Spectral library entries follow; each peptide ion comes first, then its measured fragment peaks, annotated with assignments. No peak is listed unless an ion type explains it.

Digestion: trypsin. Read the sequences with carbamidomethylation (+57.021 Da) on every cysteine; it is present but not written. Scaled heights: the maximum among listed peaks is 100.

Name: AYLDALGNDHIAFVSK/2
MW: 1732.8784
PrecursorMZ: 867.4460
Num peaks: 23
120.081 10 immonium F
129.102 30 y1-H2O
130.086 11 y1-NH3
136.076 77 immonium Y
147.113 11 y1
201.124 8 int LD-CO
207.113 95 a2
229.119 9 int LD
234.145 55 y2
235.108 100 b2
300.156 16 int LDA
333.211 15 y3
392.181 10 int YLD
463.215 14 b4
480.280 13 y4
534.254 12 b5
551.317 34 y5
686.344 36 b7-H2O
916.475 15 y8
1087.557 63 y10
1200.631 13 y11
1271.670 16 y12
1386.704 16 y13
Match confidence: 0.99

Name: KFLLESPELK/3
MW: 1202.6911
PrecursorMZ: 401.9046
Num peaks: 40
84.044 34 immonium E-H2O
84.081 87 immonium K-NH3
86.096 100 immonium L/I
101.107 5 a1
102.055 49 immonium E
120.081 34 immonium F
129.102 28 y1-H2O
130.086 11 y1-NH3
147.113 20 y1
157.097 4 int SP-CO
185.092 4 int SP
199.108 8 int PE-CO
227.102 23 int PE
233.165 7 int FL-CO
242.188 4 y2-H2O
243.133 2 int LE
248.177 2 a2
258.161 2 b2-H2O
259.144 4 b2-NH3
260.197 26 y2
261.159 6 int FL
276.170 2 b2
296.124 3 int ESP-H2O
314.135 7 int ESP
340.187 6 int PEL
361.263 2 a3
372.228 4 b3-NH3
374.244 2 int FLL
389.254 21 b3
427.219 1 int LESP
474.342 4 a4
484.322 1 b4-H2O
486.292 23 y4
502.340 18 b4
555.307 2 y5-H2O
573.323 11 y5
603.390 2 a5
631.373 3 b5
684.352 3 y6-H2O
702.361 2 y6
Match confidence: 0.99

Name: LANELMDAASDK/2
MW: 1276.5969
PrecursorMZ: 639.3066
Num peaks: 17
102.055 19 immonium E
129.102 100 y1-H2O
130.086 21 y1-NH3
147.113 33 y1
157.134 97 a2
159.078 18 int AS
185.128 92 b2
244.092 58 int NE
262.140 22 y2
299.168 19 b3
349.171 26 y3
428.216 19 b4
491.242 19 y5
606.271 54 y6
737.310 75 y7
850.387 70 y8
1093.474 22 y10
Match confidence: 0.99